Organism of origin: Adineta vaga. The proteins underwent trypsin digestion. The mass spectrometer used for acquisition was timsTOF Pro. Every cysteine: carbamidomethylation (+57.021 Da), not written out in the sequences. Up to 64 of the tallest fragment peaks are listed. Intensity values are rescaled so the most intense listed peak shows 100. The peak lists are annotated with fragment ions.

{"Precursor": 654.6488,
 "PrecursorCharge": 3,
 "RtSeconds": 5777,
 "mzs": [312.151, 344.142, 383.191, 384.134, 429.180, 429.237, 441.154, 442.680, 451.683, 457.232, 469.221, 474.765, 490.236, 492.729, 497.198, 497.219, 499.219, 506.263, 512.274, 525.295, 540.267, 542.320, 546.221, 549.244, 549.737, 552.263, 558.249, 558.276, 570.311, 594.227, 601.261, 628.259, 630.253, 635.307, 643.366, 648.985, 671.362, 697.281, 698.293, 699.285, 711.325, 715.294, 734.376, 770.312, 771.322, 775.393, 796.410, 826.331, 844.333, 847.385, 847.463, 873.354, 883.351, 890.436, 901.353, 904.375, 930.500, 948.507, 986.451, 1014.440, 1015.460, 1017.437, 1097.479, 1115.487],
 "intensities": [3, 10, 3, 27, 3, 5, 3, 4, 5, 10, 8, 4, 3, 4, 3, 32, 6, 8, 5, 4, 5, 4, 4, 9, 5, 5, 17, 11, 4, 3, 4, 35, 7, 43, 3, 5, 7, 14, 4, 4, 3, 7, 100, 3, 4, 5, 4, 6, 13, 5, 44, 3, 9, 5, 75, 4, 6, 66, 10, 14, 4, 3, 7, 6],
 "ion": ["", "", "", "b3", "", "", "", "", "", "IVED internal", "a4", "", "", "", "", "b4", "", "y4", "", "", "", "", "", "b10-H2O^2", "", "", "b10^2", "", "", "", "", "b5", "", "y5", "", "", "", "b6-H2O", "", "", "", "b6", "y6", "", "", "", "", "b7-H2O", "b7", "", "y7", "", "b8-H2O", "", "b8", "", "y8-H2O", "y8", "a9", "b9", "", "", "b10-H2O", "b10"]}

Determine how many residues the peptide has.
The peptide is 17 residues long.

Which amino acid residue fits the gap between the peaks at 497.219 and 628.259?
A gap of 131.040 fits methionine (M), residue mass 131.040.

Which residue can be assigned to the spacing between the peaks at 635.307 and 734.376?
Gap: 99.069 | Match: valine (V) | Residue mass: 99.068

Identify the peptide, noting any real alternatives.
1) MHDIMSEGITIVEDIMK [99%]

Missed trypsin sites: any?
None.